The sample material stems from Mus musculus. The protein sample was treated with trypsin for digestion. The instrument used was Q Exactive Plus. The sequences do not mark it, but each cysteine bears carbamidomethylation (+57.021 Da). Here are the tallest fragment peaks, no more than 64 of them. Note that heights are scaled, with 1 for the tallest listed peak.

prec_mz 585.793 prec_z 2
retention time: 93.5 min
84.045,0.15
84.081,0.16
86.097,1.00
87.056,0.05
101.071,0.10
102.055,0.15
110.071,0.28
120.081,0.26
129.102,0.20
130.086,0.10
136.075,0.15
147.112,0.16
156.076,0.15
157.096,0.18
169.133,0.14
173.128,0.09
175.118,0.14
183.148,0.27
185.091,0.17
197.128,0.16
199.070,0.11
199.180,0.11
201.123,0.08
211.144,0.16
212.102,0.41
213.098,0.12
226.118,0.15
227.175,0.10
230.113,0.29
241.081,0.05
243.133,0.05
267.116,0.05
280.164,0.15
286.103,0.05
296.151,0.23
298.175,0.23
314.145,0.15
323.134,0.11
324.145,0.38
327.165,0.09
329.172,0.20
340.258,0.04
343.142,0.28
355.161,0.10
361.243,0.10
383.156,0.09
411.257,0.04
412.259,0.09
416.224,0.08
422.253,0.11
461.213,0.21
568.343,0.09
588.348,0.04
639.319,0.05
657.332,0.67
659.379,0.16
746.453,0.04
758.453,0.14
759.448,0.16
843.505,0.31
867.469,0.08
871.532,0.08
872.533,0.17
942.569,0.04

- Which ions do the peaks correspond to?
  y(1) +H 156.076, y(2) +G 213.098, y(3) +T 314.145, y(4) +F 461.213, y(6) +PV 657.332, y(6)++ 329.172, y(8) +PL 867.469, y(6)-H2O 639.319, b(2)-H2O 199.070, b(3)-H2O 286.103, b(4)-H2O 383.156, a(1) 102.055, internal-SPL-H2O 280.164, internal-SPL 298.175, immonium E-H2O 84.045, immonium L/I 86.097, immonium H 110.071, immonium F 120.081

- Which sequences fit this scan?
  ESSPLPVFTGH - confident, 99%

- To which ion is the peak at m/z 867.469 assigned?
  The peak at m/z 867.469 comes from y(8), that is, the last 8 residues (PLPVFTGH), charge 1+.

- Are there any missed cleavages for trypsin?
  No, none.